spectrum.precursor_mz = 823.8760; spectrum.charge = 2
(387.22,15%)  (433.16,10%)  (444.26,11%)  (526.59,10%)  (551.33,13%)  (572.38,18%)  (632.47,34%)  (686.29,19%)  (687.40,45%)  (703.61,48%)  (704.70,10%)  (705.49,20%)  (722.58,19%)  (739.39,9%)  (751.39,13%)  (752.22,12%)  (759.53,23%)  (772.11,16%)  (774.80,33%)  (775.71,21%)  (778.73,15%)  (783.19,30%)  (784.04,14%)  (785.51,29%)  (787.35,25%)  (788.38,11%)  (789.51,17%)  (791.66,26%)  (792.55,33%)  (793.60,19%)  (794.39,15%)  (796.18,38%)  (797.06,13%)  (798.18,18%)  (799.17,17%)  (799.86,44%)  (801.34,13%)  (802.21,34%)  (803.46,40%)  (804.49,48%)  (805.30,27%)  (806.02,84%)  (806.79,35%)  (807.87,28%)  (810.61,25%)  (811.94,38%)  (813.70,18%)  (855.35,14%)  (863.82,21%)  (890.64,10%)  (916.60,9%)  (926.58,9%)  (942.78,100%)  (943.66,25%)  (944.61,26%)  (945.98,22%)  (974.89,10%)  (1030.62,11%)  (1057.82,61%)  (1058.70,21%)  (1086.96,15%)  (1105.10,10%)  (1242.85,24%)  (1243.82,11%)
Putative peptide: EM(+15.99)GAGQDPAAAAQQASK - high, 99%
Monoisotopic mass: 1645.7366 Da
Matched intensity: 39%
Bonds covered: 8 of 16
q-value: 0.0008
Neutral mass: 1645.737 Da
Identified fragments: [(632.47, "y6"), (703.61, "y7"), (774.80, "y8"), (942.78, "y10"), (1057.82, "y11"), (1242.85, "y13"), (686.29, "y15^2"), (759.53, "y16^2"), (705.49, "b7"), (944.61, "b10"), (387.22, "b4-H2O"), (444.26, "b5-H2O"), (572.38, "b6-H2O"), (687.40, "b7-H2O"), (785.51, "b8-NH3"), (926.58, "b10-H2O"), (704.70, "y7 isotope"), (775.71, "y8 isotope"), (943.66, "y10 isotope"), (1058.70, "y11 isotope"), (1243.82, "y13 isotope")]

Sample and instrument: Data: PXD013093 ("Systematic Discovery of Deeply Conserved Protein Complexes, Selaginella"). Biological source: Selaginella moellendorffii. Sample conditions: run type: fraction series; material: green tissue; extract: native protein extract, size exclusion chromatography; fraction: SEC fraction 04. Peptides were produced with trypsin as the protease. The data come from Orbitrap Fusion Lumos. Expect fragment mass errors of up to 0.5 m/z.